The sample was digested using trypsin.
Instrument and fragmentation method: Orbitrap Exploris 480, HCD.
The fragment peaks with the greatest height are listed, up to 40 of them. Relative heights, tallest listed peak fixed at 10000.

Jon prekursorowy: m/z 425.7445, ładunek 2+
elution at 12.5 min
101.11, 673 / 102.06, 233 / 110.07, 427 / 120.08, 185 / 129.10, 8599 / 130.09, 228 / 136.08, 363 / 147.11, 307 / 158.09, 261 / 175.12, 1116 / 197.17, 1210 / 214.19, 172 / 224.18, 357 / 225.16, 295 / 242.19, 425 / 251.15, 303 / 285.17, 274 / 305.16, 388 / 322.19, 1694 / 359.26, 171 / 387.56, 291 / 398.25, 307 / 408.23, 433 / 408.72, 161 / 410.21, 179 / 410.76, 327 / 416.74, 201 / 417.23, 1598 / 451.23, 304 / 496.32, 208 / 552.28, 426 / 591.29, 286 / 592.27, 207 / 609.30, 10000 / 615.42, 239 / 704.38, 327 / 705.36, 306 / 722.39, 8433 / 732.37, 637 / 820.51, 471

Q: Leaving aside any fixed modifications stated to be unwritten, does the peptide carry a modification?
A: No, none.

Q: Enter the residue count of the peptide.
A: It contains 7 residues.

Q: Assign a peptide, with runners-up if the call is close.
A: KLGTEFR (99%)

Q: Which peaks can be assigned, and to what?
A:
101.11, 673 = a1 / 102.06, 233 = imm E / 110.07, 427 = ? / 120.08, 185 = imm F / 129.10, 8599 = ? / 130.09, 228 = ? / 136.08, 363 = ? / 147.11, 307 = ? / 158.09, 261 = y1-NH3 / 175.12, 1116 = y1 / 197.17, 1210 = ? / 214.19, 172 = a2 / 224.18, 357 = b2-H2O / 225.16, 295 = b2-NH3 / 242.19, 425 = b2 / 251.15, 303 = ? / 285.17, 274 = ? / 305.16, 388 = y2-NH3 / 322.19, 1694 = y2 / 359.26, 171 = ? / 387.56, 291 = ? / 398.25, 307 = ? / 408.23, 433 = ? / 408.72, 161 = ? / 410.21, 179 = ? / 410.76, 327 = ? / 416.74, 201 = precursor-H2O^2 / 417.23, 1598 = precursor-NH3^2 / 451.23, 304 = y3 / 496.32, 208 = ? / 552.28, 426 = y4 / 591.29, 286 = y5-H2O / 592.27, 207 = y5-NH3 / 609.30, 10000 = y5 / 615.42, 239 = ? / 704.38, 327 = y6-H2O / 705.36, 306 = y6-NH3 / 722.39, 8433 = y6 / 732.37, 637 = ? / 820.51, 471 = ?

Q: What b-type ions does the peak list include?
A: b2.